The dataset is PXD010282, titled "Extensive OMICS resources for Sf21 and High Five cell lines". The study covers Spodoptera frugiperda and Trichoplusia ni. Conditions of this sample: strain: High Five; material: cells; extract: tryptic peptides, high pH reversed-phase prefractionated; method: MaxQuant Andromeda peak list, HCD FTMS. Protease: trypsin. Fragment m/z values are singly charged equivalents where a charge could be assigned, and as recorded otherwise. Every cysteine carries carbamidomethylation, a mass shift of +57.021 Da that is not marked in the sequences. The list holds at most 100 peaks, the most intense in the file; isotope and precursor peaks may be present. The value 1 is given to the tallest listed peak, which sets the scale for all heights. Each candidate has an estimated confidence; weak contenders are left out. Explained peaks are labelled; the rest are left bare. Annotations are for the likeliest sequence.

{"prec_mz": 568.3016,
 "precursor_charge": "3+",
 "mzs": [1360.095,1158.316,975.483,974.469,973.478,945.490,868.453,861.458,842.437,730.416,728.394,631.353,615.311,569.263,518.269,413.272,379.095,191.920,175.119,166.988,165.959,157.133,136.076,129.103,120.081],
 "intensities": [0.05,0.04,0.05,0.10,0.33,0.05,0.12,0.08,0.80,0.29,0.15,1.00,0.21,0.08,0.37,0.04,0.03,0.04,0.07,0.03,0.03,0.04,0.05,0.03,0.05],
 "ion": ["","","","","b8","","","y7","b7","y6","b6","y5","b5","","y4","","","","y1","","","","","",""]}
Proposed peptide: TRLEDLNMVLNQTR, probability 99%
Formula: C70H123N23O24S | Monoisotopic mass: 1701.8832 Da | Intensity explained: 80% | Bond coverage: 7 of 13 | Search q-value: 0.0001 | Species: Trichoplusia ni